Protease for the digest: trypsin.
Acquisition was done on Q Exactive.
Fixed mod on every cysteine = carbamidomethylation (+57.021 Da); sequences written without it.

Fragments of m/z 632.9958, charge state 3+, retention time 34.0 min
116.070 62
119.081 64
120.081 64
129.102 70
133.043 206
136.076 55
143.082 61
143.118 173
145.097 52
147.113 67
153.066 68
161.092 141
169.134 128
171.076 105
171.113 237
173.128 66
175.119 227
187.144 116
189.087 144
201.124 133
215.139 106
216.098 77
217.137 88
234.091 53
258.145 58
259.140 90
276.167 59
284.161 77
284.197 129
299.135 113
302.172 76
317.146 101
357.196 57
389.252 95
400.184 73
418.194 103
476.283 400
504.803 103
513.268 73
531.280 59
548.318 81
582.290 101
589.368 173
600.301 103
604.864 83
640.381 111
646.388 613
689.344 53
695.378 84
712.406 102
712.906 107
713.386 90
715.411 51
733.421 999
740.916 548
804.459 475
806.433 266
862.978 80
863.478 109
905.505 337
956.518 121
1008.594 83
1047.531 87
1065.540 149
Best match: TSQTLSLTCTASGLSLTR
Match confidence: confident, 99%
PTMs: only the fixed ones; Chemical formula: C77H137N23O30S; Measured neutral mass: 1895.966 Da; Stretches of unproven order: T1-S2, S6-T8
Annotated peaks:
175.12: y(1)+
276.17: y(2)+
389.25: y(3)+
476.28: y(4)+
589.37: y(5)+
646.39: y(6)+
733.42: y(7)+
804.46: y(8)+
905.51: y(9)+
1065.54: y(10)+
189.09: b(2)+
317.15: b(3)+
418.19: b(4)+
531.28: b(5)+
259.14: y(2)-NH3+
715.41: y(7)-H2O+
1047.53: y(10)-H2O+
171.08: b(2)-H2O+
299.14: b(3)-H2O+
400.18: b(4)-H2O+
513.27: b(5)-H2O+
600.30: b(6)-H2O+
713.39: b(7)-H2O+
161.09: a(2)+
143.12: int GL-CO
171.11: int GL
173.13: int LS-CO
187.14: int TL-CO
201.12: int LS
215.14: int TL
216.10: int SQ
258.15: int SGL
284.16: int TLS-H2O
302.17: int TLS
133.04: imm C(cam)